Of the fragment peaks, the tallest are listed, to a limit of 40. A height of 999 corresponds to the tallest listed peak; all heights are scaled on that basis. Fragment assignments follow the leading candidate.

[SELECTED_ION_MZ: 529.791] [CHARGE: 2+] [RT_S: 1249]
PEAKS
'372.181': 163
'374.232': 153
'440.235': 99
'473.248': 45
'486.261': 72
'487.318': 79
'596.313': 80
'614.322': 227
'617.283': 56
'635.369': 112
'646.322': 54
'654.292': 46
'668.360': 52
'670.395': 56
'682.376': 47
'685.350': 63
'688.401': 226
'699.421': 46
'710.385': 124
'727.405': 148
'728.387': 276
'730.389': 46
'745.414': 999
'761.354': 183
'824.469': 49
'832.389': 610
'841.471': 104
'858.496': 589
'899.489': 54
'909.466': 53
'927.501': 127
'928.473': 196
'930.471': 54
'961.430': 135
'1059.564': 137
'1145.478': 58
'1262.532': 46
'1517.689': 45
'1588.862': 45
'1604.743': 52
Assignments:
* 374.232 = y3
* 487.318 = y4
* 688.401 = y6
* 745.414 = y7
* 858.496 = y8
* 685.350 = b7
* 927.501 = b9
* 670.395 = y6-H2O
* 727.405 = y7-H2O
* 728.387 = y7-NH3
* 841.471 = y8-NH3
* 909.466 = b9-H2O
* 899.489 = a9
* 372.181 = int(IGSN)
Likeliest peptide: AEIGSNIKNL
Confidence in the match: 99%
Mods: none | Matched intensity: 53% | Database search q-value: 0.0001 | Protein match: Vacuolar protein sorting-associated protein 45 (VPS45, Q9NRW7) | Position in protein: 281-290 | Organism: Homo sapiens | Observed mass: 1057.567 Da | Order not fixed by the main ion series: A1-E2, S5-N6, K8-N9
Looks chimeric with: VEADDVRAW (2+, m/z 530.75): y5 646.322, y6 761.354, y7 832.389, y8 961.430

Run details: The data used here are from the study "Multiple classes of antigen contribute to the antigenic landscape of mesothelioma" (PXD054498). The biological material was derived from Homo sapiens. The peptides were measured without protease digestion. Mass spectrometer: Bruker Daltonics timsTOF series.